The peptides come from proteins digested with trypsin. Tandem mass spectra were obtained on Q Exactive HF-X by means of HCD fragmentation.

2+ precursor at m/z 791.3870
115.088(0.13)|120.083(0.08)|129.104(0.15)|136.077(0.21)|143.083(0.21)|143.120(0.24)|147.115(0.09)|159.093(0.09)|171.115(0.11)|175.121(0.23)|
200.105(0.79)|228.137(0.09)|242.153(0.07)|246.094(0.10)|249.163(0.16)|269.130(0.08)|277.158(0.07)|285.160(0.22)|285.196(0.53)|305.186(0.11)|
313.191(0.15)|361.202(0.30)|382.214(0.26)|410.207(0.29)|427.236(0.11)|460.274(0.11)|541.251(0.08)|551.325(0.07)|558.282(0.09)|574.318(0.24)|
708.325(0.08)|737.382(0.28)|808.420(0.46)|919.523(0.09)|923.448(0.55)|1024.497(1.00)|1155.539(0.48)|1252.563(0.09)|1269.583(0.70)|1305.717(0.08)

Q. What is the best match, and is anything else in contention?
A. AAGLNMTDAYNVWR (near certain)

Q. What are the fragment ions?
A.
1024.497,y8
200.105,b3
1269.583,y10
923.448,y7
285.196,a4
1155.539,y9
808.420,y6
361.202,y2
410.207,b5-NH3
737.382,y5
574.318,y4
143.120,int(GL-CO)
175.121,y1
285.160,int(GLN)
143.083,b2
136.077,Imm-Y
313.191,b4
115.088,a2
171.115,int(GL)
427.236,b5
460.274,y3
246.094,int(NM)
228.137,int(LN)
1252.563,y10-NH3
558.282,b6
159.093,Imm-W
541.251,b6-NH3
242.153,int(AGL)

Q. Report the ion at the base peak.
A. m/z 1024.497 = y8; the last 8 residues (TDAYNVWR), charge 1+.

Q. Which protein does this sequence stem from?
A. NAD(P)-dependent oxidoreductase (KII88_04755, A0AB35FZB0, Leuconostoc gelidum), residues 193 to 206 (not unique: other genes encoding it, 1).

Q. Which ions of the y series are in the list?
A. y1, y2, y3, y4, y5, y6, y7, y8, y9 and y10.

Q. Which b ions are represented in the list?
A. b2, b3, b4, b5 and b6.